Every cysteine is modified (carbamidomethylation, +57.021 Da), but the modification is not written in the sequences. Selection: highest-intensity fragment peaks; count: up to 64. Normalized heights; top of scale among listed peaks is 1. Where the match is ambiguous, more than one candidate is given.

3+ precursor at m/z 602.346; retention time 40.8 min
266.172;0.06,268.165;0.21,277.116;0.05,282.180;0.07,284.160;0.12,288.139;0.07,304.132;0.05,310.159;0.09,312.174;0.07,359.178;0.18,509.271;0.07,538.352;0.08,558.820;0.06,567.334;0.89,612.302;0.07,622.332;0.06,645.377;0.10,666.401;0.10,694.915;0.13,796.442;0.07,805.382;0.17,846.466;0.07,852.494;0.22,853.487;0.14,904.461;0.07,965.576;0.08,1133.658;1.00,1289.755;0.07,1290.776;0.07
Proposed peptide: ITAMVGVPALWQLLHR, very high, 99%
Modified residues: none
Molecular formula: C84H137N23O19S
Theoretical neutral mass: 1804.0182 Da
Explained intensity: 77%
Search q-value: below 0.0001
Measured neutral mass: 1804.016 Da
Residues the ladder does not order: T2-M4, G6-V7, P8-A9, H15-R16
Matched peaks:
268.165,b(3)-H2O
282.180,int(PAL)
288.139,int(MVG)
304.132,int(TAM)
312.174,y(2)
359.178,int(AMVG)
538.352,y(4)
558.820,y(9)-NH3++
567.334,y(9)++
645.377,y(11)++
666.401,y(5)
694.915,y(12)++
846.466,y(15)++
852.494,y(6)
965.576,y(7)
1133.658,y(9)
1289.755,y(11)

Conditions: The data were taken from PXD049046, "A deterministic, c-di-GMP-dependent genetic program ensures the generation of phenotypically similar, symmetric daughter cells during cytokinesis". This one is from Myxococcus xanthus. Conditions of this sample: material: cells; treatment: biotin 100 µM and cephalexin 35 µg/ml; time: 4 h; medium: 1% CTT liquid medium; extract: streptavidin enrichment of biotinylated proteins, on-bead tryptic digest. Proteins were proteolysed with trypsin. Instrument used: Orbitrap Exploris 480. Fragmentation used: HCD.